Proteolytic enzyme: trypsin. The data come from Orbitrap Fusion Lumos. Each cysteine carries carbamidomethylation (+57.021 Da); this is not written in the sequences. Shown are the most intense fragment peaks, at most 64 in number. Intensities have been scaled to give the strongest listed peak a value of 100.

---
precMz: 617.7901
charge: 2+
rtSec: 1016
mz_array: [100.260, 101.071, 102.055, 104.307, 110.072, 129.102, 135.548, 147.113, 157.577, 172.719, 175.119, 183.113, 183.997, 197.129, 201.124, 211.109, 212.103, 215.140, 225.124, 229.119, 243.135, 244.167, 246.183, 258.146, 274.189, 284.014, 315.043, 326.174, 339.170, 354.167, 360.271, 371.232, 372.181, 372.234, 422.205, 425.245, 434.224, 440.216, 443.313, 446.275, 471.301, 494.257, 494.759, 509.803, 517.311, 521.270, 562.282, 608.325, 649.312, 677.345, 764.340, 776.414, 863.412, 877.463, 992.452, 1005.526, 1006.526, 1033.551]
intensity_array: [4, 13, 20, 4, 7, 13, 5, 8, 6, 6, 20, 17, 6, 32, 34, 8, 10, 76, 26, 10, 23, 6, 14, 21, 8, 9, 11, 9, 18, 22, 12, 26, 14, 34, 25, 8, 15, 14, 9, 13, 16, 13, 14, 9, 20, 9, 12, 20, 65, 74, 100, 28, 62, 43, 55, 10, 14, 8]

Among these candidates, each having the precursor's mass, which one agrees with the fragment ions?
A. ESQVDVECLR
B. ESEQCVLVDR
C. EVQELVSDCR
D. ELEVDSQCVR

ELEVDSQCVR, candidate D. The b and y ions that match come to 1 for A, 1 for B, 2 for C and 10 for D.

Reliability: 99%
Labelled peaks:
m/z 175.119: y1 +R
m/z 274.189: y2 +V
m/z 434.224: y3 +C
m/z 562.282: y4 +Q
m/z 649.312: y5 +S
m/z 764.340: y6 +D
m/z 863.412: y7 +V
m/z 992.452: y8 +E
m/z 243.135: b2 +EL
m/z 372.181: b3 +E
m/z 225.124: b2-H2O
m/z 354.167: b3-H2O
m/z 102.055: a1
m/z 215.140: a2
m/z 201.124: int. EV-CO
m/z 211.109: int. EV-H2O
m/z 229.119: int. EV
m/z 101.071: imm. Q